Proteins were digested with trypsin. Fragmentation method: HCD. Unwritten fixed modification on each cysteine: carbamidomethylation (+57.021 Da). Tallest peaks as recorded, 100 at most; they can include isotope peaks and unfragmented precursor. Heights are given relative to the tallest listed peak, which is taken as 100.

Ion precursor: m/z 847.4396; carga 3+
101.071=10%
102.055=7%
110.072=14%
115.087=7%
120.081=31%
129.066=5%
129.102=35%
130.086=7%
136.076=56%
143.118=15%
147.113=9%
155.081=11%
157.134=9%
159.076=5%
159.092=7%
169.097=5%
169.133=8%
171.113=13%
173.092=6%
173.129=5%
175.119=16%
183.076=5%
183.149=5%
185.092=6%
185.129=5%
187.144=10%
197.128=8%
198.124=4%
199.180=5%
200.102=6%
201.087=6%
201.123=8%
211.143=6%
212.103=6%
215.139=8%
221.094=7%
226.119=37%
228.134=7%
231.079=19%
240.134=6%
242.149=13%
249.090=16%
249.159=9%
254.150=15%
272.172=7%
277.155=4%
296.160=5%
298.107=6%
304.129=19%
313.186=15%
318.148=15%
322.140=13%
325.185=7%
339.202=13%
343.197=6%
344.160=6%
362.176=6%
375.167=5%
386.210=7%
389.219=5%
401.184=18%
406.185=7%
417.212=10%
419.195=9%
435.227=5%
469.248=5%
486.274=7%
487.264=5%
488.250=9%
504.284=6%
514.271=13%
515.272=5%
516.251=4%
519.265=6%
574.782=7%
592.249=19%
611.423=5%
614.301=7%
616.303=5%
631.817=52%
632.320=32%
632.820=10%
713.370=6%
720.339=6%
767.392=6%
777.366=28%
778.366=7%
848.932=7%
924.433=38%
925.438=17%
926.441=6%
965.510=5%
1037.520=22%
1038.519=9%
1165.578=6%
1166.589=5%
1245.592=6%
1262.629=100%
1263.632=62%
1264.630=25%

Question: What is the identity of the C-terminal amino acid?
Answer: It is arginine (R).

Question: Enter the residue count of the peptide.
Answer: The peptide has 23 residues.

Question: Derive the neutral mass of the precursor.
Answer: Evaluating 3 × (m/z − 1.00728) gives 2539.297 Da.

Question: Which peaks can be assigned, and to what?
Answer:
y1 175.12
y3 406.19
y5 592.25
y6 720.34
y7 777.37
y8 924.43
y9 1037.52
y9++ 519.27
y11 1262.63
y11++ 631.82
y14++ 767.39
b2 171.11
b3 318.15
b4 419.20
b11 1165.58
y10-NH3++ 574.78
y11-NH3 1245.59
b3-CH4SO 254.15
b4-H2O 401.18
b5-H2O 514.27
b7-H2O 713.37
a2 143.12
internal AL-CO 157.13
internal GT 159.08
internal IP-CO 183.15
internal AL 185.13
internal TL-CO 187.14
internal TL-H2O 197.13
internal PQ-CO 198.12
internal QA 200.10
internal IP 211.14
internal TL 215.14
internal M(ox)T-CO 221.09
internal PQ 226.12
internal M(ox)T-H2O 231.08
internal LQ 242.15
internal M(ox)T 249.09
internal LY-CO 249.16
internal LY 277.16
internal YGT-H2O 304.13
internal LQA 313.19
internal YGT 322.14
internal TLQ-H2O 325.19
internal IPQ 339.20
internal TLQ 343.20
internal LM(ox)T-H2O 344.16
internal LM(ox)T 362.18
internal QIF 389.22
imm. Q 101.07
imm. E 102.06
imm. F 120.08
imm. Y 136.08
b5-H2O isotope 515.27
y11++ isotope 632.32
y11++ 2nd isotope 632.82
y7 isotope 778.37
y8 isotope 925.44
y8 2nd isotope 926.44
y9 isotope 1038.52
b11 isotope 1166.59
y11 isotope 1263.63
y11 2nd isotope 1264.63

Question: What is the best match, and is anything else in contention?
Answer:
1. GLM(ox)TLQALYGTIPQIFGKGECAR, firm, 99%